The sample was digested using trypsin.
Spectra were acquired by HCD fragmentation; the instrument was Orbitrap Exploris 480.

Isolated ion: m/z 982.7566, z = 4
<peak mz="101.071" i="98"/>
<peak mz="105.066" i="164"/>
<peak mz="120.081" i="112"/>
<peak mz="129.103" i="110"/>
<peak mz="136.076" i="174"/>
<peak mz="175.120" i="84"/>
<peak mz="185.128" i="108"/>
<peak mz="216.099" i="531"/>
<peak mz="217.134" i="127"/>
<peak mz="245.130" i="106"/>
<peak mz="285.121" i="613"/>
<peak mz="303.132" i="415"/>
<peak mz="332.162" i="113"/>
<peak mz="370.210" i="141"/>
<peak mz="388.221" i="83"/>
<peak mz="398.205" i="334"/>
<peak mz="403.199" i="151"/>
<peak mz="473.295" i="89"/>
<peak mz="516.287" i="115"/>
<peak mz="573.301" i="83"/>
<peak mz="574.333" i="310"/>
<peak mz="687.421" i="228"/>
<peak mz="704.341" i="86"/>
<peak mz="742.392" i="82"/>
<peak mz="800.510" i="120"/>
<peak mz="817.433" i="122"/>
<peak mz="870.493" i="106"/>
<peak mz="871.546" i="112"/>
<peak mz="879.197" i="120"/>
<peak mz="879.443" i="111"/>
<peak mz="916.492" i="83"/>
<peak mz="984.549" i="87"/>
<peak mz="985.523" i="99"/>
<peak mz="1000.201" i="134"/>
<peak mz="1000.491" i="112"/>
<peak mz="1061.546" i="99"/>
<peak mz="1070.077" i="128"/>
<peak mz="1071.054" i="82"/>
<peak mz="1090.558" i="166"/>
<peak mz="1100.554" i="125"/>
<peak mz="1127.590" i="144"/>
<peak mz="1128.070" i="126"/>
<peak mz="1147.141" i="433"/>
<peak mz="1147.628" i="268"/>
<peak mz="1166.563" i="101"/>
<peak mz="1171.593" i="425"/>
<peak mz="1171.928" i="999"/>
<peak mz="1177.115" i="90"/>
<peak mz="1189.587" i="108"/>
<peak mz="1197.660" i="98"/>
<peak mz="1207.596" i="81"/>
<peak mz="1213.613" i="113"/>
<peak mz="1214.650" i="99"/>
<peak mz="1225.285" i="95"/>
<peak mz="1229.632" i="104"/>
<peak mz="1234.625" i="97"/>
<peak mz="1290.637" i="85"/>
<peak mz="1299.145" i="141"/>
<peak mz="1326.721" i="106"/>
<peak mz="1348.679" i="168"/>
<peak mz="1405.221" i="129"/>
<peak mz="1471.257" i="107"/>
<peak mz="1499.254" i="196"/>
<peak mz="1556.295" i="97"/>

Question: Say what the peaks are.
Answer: 175.120 = y1 +R, 742.392 = y6, 870.493 = y7 +K, 985.523 = y8 +D, 1100.554 = y9 +D, 1213.613 = y10 +L, 1326.721 = y11 +L, 1070.077 = y19²⁺, 1127.590 = y20²⁺ +D, 1177.115 = y21²⁺ +V, 1234.625 = y22²⁺ +D, 1299.145 = y23²⁺ +E, 1348.679 = y24²⁺ +V, 1405.221 = y25²⁺ +L, 1499.254 = y27²⁺ +GM, 1171.593 = y32³⁺, 216.099 = b2 +SQ, 303.132 = b3 +S, 1061.546 = y19-NH3²⁺, 1290.637 = y23-NH3²⁺, 285.121 = b3-H2O, 398.205 = b4-H2O, 185.128 = internal-AL, 217.134 = internal-PF-CO, 245.130 = internal-PF, 332.162 = internal-PFS, 403.199 = internal-PFSA, 516.287 = internal-PFSAL, 101.071 = Q immonium, 120.081 = F immonium, 136.076 = Y immonium, 1171.928 = y32³⁺+i

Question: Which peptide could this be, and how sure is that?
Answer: SQSLPFSALGMLVEDVDGDGKNEVLLLDDKAVYAYR (99%)